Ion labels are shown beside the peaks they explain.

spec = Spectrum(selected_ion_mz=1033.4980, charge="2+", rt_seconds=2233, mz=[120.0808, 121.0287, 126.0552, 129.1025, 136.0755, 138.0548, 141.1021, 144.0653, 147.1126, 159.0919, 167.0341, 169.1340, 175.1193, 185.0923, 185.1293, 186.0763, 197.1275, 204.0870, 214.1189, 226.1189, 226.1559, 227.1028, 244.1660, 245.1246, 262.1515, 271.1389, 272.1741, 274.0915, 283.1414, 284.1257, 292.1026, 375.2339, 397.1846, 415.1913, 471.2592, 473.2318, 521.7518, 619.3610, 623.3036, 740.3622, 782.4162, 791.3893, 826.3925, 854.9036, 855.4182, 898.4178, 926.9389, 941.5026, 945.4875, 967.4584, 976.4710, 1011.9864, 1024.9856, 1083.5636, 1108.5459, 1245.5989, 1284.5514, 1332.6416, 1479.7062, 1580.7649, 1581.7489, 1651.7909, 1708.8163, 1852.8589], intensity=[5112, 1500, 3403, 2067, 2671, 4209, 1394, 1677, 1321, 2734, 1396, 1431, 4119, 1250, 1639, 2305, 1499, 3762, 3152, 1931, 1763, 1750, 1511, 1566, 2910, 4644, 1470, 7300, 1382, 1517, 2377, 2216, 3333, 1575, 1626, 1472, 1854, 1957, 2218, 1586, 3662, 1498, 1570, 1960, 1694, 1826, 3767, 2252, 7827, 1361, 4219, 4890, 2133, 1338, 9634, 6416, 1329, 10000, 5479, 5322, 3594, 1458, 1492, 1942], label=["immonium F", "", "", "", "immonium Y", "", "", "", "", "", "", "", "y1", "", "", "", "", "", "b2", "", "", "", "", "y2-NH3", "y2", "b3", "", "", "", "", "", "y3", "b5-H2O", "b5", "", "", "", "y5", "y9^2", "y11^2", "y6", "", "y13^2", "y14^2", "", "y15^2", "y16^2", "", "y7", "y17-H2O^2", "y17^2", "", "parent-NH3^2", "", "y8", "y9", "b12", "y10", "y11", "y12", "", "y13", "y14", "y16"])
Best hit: [Carbamyl]-AVGSGATFSHYYYMILSR, high
PTMs: carbamylation on the N-terminus
Precursor mass error: +4.2 ppm
Intensity explained: 60%
Bonds covered: 16 of 17
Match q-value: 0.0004
Observed mass: 2064.981 Da
Order not shown by the fragments: M14-I15

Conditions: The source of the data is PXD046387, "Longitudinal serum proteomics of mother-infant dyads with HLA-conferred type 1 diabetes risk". Species: Homo sapiens. Sample details: material: cord blood serum; clinical group: HLA-conferred type 1 diabetes risk; time: birth. The protease here was trypsin. Note that the data were acquired on Q Exactive HF with HCD fragmentation.